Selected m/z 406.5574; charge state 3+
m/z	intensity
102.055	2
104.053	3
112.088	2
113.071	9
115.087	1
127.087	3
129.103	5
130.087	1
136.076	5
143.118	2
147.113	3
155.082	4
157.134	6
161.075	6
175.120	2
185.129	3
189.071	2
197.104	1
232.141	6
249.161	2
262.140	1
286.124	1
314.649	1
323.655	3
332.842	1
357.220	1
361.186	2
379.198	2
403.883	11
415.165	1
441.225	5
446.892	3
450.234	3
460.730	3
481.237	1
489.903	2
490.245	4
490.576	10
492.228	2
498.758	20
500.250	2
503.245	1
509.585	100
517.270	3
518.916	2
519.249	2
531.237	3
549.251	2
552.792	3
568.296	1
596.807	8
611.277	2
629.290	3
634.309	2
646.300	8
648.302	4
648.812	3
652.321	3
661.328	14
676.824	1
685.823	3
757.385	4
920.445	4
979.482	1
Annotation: [(147.11, "y1 +K"), (262.14, "y2 +D"), (500.25, "y4 +HT"), (629.29, "y5 +E"), (757.39, "y6 +K"), (379.20, "y6^2"), (920.45, "y7 +Y"), (460.73, "y7^2"), (517.27, "y8^2 +L"), (552.79, "y9^2 +A"), (185.13, "b2 +LA"), (129.10, "y1-18"), (130.09, "y1-17"), (611.28, "y5-18"), (157.13, "a2"), (102.06, "imm E"), (136.08, "imm Y")]
Proposed peptide: LALYKEHTDK 90%
Calculated monoisotopic mass: 1216.6452 Da; Precursor error: +4.2 ppm; Intensity explained: 16%; Protein match: Glutamate--tRNA ligase (gltX, A0A8S0W6P9); Protein positions: 87-96; Precursor neutral mass: 1216.650 Da; Stretches of unproven order: H7-T8

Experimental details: Derived from Acididesulfobacillus acetoxydans. The sample: strain: DSM 29876; material: cells; medium: anoxic basal medium with glycerol and yeast extract; time: mid-exponential phase; treatment: nitrate as electron acceptor (20 mM nitrate). Proteolysis: trypsin. Setup: Orbitrap Exploris 480, HCD.